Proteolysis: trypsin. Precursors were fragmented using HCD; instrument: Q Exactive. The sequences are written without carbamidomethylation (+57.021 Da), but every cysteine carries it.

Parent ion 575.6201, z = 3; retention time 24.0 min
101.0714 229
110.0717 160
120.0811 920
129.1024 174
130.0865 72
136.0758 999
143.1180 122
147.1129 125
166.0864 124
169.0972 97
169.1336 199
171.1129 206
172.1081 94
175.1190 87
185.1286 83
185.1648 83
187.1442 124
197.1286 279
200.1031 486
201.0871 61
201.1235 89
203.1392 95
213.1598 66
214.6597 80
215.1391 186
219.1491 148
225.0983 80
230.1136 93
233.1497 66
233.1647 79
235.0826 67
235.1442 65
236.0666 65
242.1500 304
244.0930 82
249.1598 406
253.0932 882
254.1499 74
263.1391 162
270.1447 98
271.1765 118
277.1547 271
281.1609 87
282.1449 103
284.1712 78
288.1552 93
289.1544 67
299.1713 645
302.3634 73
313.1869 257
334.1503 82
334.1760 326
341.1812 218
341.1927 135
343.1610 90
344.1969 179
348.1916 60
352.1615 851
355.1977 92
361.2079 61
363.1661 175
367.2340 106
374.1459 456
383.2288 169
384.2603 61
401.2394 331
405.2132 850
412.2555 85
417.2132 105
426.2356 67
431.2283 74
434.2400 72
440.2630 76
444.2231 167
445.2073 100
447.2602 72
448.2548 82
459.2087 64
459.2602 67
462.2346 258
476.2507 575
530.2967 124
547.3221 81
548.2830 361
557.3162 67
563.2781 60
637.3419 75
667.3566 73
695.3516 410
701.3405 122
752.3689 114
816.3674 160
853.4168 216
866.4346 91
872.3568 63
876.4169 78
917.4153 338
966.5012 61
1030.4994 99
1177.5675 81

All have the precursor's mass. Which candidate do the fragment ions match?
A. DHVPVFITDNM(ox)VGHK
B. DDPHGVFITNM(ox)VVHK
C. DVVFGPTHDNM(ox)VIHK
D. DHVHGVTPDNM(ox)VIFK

Result: A, DHVPVFITDNM(ox)VGHK.

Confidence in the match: 99%
Fragment matches: 120.0811 (imm F), 253.0932 (b2), 352.1615 (b3), 695.3516 (b6), 548.2830 (b5), 917.4153 (y8), 853.4168 (y8-CH4SO), 344.1969 (int. PVF), 129.1024 (y1-H2O), 816.3674 (y7), 110.0717 (imm H), 341.1927 (y3), 147.1129 (y1), 701.3405 (y6), 752.3689 (y7-CH4SO), 1030.4994 (y9), 334.1503 (b3-H2O), 1177.5675 (y10), 225.0983 (a2), 284.1712 (y2), 440.2630 (y4), 637.3419 (y6-CH4SO), 667.3566 (a6), 130.0865 (y1-NH3), 235.0826 (b2-H2O), 459.2087 (y8^2+), 966.5012 (y9-CH4SO)